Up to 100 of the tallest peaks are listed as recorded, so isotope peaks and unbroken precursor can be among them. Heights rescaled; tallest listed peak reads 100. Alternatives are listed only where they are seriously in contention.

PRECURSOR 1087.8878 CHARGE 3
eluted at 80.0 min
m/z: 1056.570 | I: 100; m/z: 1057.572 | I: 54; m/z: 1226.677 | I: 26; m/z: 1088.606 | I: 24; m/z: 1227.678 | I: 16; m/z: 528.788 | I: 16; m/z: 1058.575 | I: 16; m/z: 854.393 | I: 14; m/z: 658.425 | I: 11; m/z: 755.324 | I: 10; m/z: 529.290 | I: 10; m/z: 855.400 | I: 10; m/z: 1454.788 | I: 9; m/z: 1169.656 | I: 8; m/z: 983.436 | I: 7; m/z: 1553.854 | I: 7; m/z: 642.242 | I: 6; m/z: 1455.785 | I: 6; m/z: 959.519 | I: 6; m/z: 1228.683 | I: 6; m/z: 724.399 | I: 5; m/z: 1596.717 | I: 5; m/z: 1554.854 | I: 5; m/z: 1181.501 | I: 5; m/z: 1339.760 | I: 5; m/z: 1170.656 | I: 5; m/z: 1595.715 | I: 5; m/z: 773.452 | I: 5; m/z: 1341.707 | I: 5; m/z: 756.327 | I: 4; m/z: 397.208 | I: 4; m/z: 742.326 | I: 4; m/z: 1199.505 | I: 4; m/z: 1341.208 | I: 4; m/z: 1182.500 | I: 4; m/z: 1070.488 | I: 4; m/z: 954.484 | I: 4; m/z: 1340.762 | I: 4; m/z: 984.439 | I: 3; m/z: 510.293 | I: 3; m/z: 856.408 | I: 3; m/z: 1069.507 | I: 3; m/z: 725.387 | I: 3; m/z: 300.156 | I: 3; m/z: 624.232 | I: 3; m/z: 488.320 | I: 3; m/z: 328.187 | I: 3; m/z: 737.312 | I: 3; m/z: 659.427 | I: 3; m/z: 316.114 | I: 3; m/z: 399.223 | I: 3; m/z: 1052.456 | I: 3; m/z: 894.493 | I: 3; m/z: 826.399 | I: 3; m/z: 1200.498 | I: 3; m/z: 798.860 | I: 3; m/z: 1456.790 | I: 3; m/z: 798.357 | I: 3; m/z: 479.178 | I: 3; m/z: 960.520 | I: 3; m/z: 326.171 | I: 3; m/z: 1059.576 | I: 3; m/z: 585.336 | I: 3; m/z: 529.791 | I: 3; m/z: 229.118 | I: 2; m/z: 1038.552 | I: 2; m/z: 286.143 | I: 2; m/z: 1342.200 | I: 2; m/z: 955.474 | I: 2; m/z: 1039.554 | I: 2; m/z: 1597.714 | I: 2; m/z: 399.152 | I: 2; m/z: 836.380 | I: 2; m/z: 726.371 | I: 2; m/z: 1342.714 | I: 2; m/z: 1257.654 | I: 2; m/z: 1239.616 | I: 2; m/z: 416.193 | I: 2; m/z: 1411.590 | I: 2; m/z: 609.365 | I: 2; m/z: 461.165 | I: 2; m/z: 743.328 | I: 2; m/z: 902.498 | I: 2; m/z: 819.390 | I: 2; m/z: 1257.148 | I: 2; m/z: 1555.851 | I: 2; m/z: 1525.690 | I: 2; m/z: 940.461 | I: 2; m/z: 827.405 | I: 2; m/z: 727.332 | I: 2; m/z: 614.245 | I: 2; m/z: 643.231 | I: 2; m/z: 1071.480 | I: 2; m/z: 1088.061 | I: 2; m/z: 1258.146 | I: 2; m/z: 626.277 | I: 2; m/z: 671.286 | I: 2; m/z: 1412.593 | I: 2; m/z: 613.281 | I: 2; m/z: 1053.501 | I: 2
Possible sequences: {"EADYYLVESEPDIAIVDLGLPGEDGLSLIR": "confident, 99%"}
Chemical formula: C146H229N33O51 | Precursor mass error: +2.3 ppm | Share of listed intensity explained: 83% | Cleavages seen: 20 of 29 | Precursor neutral mass: 3260.642 Da | Stretches of unproven order: E1-D3, S9-E10, P11-D12, I13-A14, G25-L26, S27-R30
Peak identities: 229.118 (VE internal); 286.143 (DLG internal); 300.156 (DIA internal); 316.114 (b3); 326.171 (PDI internal); 328.187 (IVD internal); 397.208 (PDIA internal); 399.152 (PGED internal); 399.223 (AIVD internal); 461.165 (b4-H2O); 479.178 (b4); 488.320 (y4); 510.293 (PDIAI internal); 528.788 (y10^2); 529.290 (y10^2 13C); 529.791 (y10^2 13C2); 585.336 (y11^2); 609.365 (PDIAIV internal); 614.245 (a5); 624.232 (b5-H2O); 642.242 (b5); 658.425 (y6); 659.427 (y6 13C); 727.332 (a6); 737.312 (b6-H2O); 755.324 (b6); 756.327 (b6 13C); 773.452 (y7); 826.399 (a7); 827.405 (a7 13C); 836.380 (b7-H2O); 854.393 (b7); 855.400 (b7 13C); 856.408 (b7 13C2); 902.498 (y8); 959.519 (y9); 960.520 (y9 13C); 983.436 (b8); 984.439 (b8 13C); 1038.552 (y10-H2O); 1039.554 (y10-H2O 13C); 1052.456 (b9-H2O); 1056.570 (y10); 1057.572 (y10 13C); 1058.575 (y10 13C2); 1059.576 (y10 13C3); 1169.656 (y11); 1170.656 (y11 13C); 1181.501 (b10-H2O); 1182.500 (b10-H2O 13C); 1199.505 (b10); 1200.498 (b10 13C); 1226.677 (y12); 1227.678 (y12 13C); 1228.683 (y12 13C2); 1339.760 (y13); 1340.762 (y13 13C); 1411.590 (b12); 1412.593 (b12 13C); 1454.788 (y14); 1455.785 (y14 13C); 1456.790 (y14 13C2); 1553.854 (y15); 1554.854 (y15 13C); 1555.851 (y15 13C2); 1595.715 (b14); 1596.717 (b14 13C); 1597.714 (b14 13C2)

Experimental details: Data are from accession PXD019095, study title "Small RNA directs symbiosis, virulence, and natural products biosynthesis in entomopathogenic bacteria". Organism: Photorhabdus laumondii. The digesting enzyme was trypsin. These spectra were measured on Q Exactive.